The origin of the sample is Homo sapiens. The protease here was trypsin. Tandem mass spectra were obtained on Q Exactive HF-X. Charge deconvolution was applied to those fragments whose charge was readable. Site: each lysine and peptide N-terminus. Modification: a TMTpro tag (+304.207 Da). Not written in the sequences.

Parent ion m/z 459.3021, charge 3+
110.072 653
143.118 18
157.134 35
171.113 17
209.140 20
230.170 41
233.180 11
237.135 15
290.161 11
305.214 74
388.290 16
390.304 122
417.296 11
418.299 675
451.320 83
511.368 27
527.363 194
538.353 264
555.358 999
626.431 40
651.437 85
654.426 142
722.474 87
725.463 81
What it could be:
  IHVAISK (prob. 99%)
Formula: C51[13C]14H112N12[15N]4O15
Calculated mass: 1374.8844 Da
Intensity explained: 96%
Cleavages seen: 6 of 6
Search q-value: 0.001
Neutral mass: 1374.884 Da
Residues whose order the peaks leave open: none
Assignments:
b2: 555.358
b1: 418.299
H immonium: 110.072
y2: 538.353
a2: 527.363
b3: 654.426
a1: 390.304
y4: 722.474
y3: 651.437
y1: 451.320
b4: 725.463
intact tag: 305.214
a3: 626.431
internal HV-CO: 209.140
internal VA-CO: 143.118
internal VA: 171.113
internal HV: 237.135